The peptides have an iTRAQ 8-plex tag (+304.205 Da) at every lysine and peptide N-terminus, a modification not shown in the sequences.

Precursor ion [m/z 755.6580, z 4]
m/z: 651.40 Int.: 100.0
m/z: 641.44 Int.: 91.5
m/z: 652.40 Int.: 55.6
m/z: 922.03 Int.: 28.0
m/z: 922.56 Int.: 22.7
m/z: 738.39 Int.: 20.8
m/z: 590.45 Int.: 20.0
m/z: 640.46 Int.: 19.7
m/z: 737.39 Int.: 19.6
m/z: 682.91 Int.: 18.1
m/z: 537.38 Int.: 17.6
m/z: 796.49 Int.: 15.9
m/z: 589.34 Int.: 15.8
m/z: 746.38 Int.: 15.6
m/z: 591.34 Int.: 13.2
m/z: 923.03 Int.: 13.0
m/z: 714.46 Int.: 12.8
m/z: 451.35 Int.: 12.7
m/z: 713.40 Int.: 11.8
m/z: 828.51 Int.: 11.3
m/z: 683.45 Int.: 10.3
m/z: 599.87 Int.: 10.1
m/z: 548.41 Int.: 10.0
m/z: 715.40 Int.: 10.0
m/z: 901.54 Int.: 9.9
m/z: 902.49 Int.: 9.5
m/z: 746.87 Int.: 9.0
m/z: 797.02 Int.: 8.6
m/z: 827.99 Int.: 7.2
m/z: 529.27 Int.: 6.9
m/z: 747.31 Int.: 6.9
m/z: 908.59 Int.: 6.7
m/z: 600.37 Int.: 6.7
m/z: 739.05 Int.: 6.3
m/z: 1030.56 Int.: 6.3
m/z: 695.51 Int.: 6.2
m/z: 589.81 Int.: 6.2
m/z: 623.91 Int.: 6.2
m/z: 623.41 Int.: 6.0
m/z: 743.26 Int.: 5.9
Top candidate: LLDFGSLSNLQVTQPTVGMN(deam)FK at M+1
Estimated confidence: 0.70
Other contenders: LLDFGSLSN(deam)LQVTQPTVGMN(deam)FK, probability 0.05; LLDFGSLSNLQVTQ(deam)PTVGMN(deam)FK, probability 0.05; LLDFGSLSNLQ(deam)VTQPTVGMN(deam)FK, probability 0.05
Precursor neutral mass: 3018.603 Da (M+1 peak)
Ions assigned (top candidate):
m/z: 651.40 Int.: 100.0 <n/a>
m/z: 641.44 Int.: 91.5 <n/a>
m/z: 652.40 Int.: 55.6 <n/a>
m/z: 922.03 Int.: 28.0 <n/a>
m/z: 922.56 Int.: 22.7 <n/a>
m/z: 738.39 Int.: 20.8 <n/a>
m/z: 590.45 Int.: 20.0 <n/a>
m/z: 640.46 Int.: 19.7 <n/a>
m/z: 737.39 Int.: 19.6 <n/a>
m/z: 682.91 Int.: 18.1 <n/a>
m/z: 537.38 Int.: 17.6 <n/a>
m/z: 796.49 Int.: 15.9 <b12++>
m/z: 589.34 Int.: 15.8 <n/a>
m/z: 746.38 Int.: 15.6 <n/a>
m/z: 591.34 Int.: 13.2 <n/a>
m/z: 923.03 Int.: 13.0 <n/a>
m/z: 714.46 Int.: 12.8 <y10++>
m/z: 451.35 Int.: 12.7 <y1+>
m/z: 713.40 Int.: 11.8 <y3+>
m/z: 828.51 Int.: 11.3 <n/a>
m/z: 683.45 Int.: 10.3 <n/a>
m/z: 599.87 Int.: 10.1 <y8++>
m/z: 548.41 Int.: 10.0 <n/a>
m/z: 715.40 Int.: 10.0 <n/a>
m/z: 901.54 Int.: 9.9 <y5+>
m/z: 902.49 Int.: 9.5 <n/a>
m/z: 746.87 Int.: 9.0 <b11++>
m/z: 797.02 Int.: 8.6 <n/a>
m/z: 827.99 Int.: 7.2 <y12++>
m/z: 529.27 Int.: 6.9 <n/a>
m/z: 747.31 Int.: 6.9 <n/a>
m/z: 908.59 Int.: 6.7 <n/a>
m/z: 600.37 Int.: 6.7 <n/a>
m/z: 739.05 Int.: 6.3 <n/a>
m/z: 1030.56 Int.: 6.3 <n/a>
m/z: 695.51 Int.: 6.2 <y3-H2O+>
m/z: 589.81 Int.: 6.2 <n/a>
m/z: 623.91 Int.: 6.2 <n/a>
m/z: 623.41 Int.: 6.0 <n/a>
m/z: 743.26 Int.: 5.9 <n/a>

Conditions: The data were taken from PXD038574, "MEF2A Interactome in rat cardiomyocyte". The analysed material came from Rattus norvegicus. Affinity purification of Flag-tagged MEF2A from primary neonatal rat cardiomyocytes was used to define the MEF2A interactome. The sample: strain: Sprague Dawley; material: primary neonatal cardiomyocytes; treatment: anti-Flag immunoprecipitation; medium: DMEM/F12 with 10% fetal bovine serum; mixed conditions: 3 Flag-MEF2A transfected and 3 non-transfected control IPs. Digestion: trypsin. For these measurements the instrument was Orbitrap Fusion and fragmentation was done by CID. Fragment m/z values are accurate only to about 0.5.